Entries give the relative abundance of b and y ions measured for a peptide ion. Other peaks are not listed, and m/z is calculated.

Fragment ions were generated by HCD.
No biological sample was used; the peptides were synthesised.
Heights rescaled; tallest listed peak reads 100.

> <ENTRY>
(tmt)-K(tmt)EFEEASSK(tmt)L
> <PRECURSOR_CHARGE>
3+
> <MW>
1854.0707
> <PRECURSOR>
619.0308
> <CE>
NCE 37
294.218 | 8 b_1^2+
358.739 | 64 b_2^2+
432.273 | 30 b_3^2+
489.360 | 17 y_2
496.794 | 70 b_4^2+
561.316 | 100 b_5^2+
576.392 | 35 y_3
596.834 | 54 b_6^2+
640.350 | 33 b_7^2+
663.424 | 55 y_4
683.866 | 11 b_8^2+
716.471 | 8 b_2
734.461 | 46 y_5
863.504 | 35 y_6
992.546 | 19 y_7
1121.624 | 11 b_5
1139.615 | 14 y_8
1192.661 | 7 b_6
1268.657 | 7 y_9
1279.693 | 6 b_7
1366.725 | 3 b_8
//

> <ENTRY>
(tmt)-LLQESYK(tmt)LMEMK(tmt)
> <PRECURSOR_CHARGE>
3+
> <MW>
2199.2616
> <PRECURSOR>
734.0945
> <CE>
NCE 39
343.254 | 100 b_1
376.276 | 44 y_1
456.338 | 43 b_2
507.316 | 42 y_2
584.397 | 24 b_3
619.374 | 18 y_6^2+
636.359 | 32 y_3
660.900 | 50 b_7^2+
700.906 | 12 y_7^2+
713.440 | 30 b_4
717.442 | 33 b_8^2+
744.422 | 36 y_8^2+
767.399 | 37 y_4
782.962 | 18 b_9^2+
800.472 | 15 b_5
808.943 | 17 y_9^2+
847.484 | 28 b_10^2+
872.973 | 26 y_10^2+
880.483 | 26 y_5
913.004 | 8 b_11^2+
929.515 | 37 y_11^2+
963.535 | 7 b_6
1237.741 | 3 y_6
1487.837 | 2 y_8
//

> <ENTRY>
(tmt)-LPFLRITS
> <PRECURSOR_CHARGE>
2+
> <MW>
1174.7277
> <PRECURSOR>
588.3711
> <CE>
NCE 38
207.098 | 8 y_2
320.182 | 1 y_3
343.254 | 75 b_1
428.784 | 33 b_5^2+
440.307 | 2 b_2
476.283 | 3 y_4
485.326 | 4 b_6^2+
535.850 | 12 b_7^2+
587.375 | 31 b_3
589.367 | 4 y_5
700.460 | 12 b_4
736.435 | 4 y_6
833.488 | 100 y_7
//

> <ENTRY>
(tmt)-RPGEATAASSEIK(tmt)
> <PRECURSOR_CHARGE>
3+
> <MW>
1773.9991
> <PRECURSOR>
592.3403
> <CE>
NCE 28
335.198 | 14 b_4^2+
353.221 | 5 y_4^2+
370.716 | 7 b_5^2+
376.276 | 77 y_1
386.271 | 8 b_1
396.737 | 4 y_5^2+
421.240 | 13 b_6^2+
456.759 | 34 b_7^2+
489.360 | 81 y_2
492.277 | 76 b_8^2+
535.793 | 76 b_9^2+
579.309 | 70 b_10^2+
618.402 | 54 y_3
643.831 | 100 b_11^2+
695.375 | 5 y_12^2+
700.373 | 40 b_12^2+
705.434 | 50 y_4
792.466 | 45 y_5
841.473 | 5 b_6
863.504 | 15 y_6
912.510 | 8 b_7
934.541 | 5 y_7
983.547 | 11 b_8
1070.579 | 6 b_9
1286.654 | 5 b_11
//

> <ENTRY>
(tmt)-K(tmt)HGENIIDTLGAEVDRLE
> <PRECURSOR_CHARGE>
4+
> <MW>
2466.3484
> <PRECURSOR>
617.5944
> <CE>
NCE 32
148.060 | 11 y_1
261.145 | 6 y_2
342.203 | 7 b_5^3+
379.898 | 8 b_6^3+
417.246 | 17 y_3
455.935 | 23 b_8^3+
489.617 | 22 b_9^3+
512.801 | 36 b_5^2+
532.273 | 34 y_4
546.319 | 7 b_11^3+
569.343 | 92 b_6^2+
625.885 | 40 b_7^2+
631.341 | 56 y_5
683.398 | 90 b_8^2+
733.922 | 62 b_9^2+
736.411 | 8 b_16^3+
760.384 | 46 y_6
790.464 | 13 b_10^2+
818.975 | 29 b_11^2+
831.421 | 15 y_7
854.493 | 11 b_12^2+
888.442 | 100 y_8
//

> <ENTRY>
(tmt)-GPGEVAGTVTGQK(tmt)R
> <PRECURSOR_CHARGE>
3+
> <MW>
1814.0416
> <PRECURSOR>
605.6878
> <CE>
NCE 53
175.119 | 50 y_1
266.692 | 1 y_2^2+
287.192 | 48 b_1
359.232 | 3 y_4^2+
384.244 | 4 b_2
441.266 | 31 b_3
459.290 | 1 y_6^2+
532.377 | 2 y_2
570.308 | 100 b_4
573.843 | 1 y_9^2+
623.377 | 2 y_10^2+
669.377 | 24 b_5
717.457 | 3 y_4
740.414 | 10 b_6
797.435 | 11 b_7
818.505 | 3 y_5
898.483 | 3 b_8
917.573 | 2 y_6
1018.621 | 1 y_7
1075.642 | 3 y_8
1146.679 | 3 y_9
//

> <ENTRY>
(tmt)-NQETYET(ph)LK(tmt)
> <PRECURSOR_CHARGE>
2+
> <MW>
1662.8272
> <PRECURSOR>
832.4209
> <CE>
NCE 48
344.213 | 100 b_1
376.276 | 57 y_1
472.272 | 62 b_2
489.360 | 33 y_2
601.314 | 69 b_3
702.362 | 31 b_4
865.425 | 8 b_5
994.468 | 7 b_6
//

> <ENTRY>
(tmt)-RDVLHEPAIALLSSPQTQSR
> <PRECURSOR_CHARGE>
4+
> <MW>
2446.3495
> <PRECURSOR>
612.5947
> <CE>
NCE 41
175.119 | 10 y_1
251.153 | 2 b_2^2+
262.151 | 4 y_2
358.688 | 14 y_6^2+
359.540 | 13 b_7^3+
383.219 | 9 b_8^3+
386.271 | 2 b_1
390.210 | 4 y_3
402.204 | 1 y_7^2+
425.758 | 15 b_5^2+
444.593 | 2 b_10^3+
490.280 | 49 b_6^2+
491.257 | 16 y_4
501.298 | 4 b_2
538.806 | 28 b_7^2+
574.325 | 100 b_8^2+
600.367 | 3 b_3
619.316 | 12 y_5
630.867 | 57 b_9^2+
666.385 | 69 b_10^2+
713.451 | 3 b_4
716.369 | 40 y_6
722.927 | 11 b_11^2+
803.401 | 12 y_7
850.510 | 6 b_5
890.433 | 23 y_8
979.552 | 10 b_6
1003.517 | 5 y_9
//

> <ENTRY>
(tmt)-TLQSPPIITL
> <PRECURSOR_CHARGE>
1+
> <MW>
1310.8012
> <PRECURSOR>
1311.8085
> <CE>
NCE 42
233.150 | 4 y_2
331.218 | 100 b_1
346.234 | 1 y_3
444.302 | 75 b_2
556.370 | 4 y_5
572.361 | 80 b_3
653.423 | 7 y_6
659.393 | 24 b_4
756.445 | 3 b_5
853.498 | 1 b_6
//

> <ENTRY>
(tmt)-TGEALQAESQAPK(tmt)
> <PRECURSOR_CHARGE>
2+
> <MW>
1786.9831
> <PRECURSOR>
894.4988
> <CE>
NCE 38
331.218 | 12 b_1
376.276 | 16 y_1
388.239 | 6 b_2
473.328 | 100 y_2
517.282 | 26 b_3
544.366 | 17 y_3
588.319 | 23 b_4
672.424 | 3 y_4
701.403 | 15 b_5
759.456 | 9 y_5
829.462 | 15 b_6
888.499 | 4 y_6
900.499 | 7 b_7
959.536 | 5 y_7
1029.541 | 8 b_8
1087.594 | 3 y_8
1116.573 | 4 b_9
1200.679 | 2 y_9
1244.632 | 6 b_10
1271.716 | 1 y_10
1315.669 | 4 b_11
//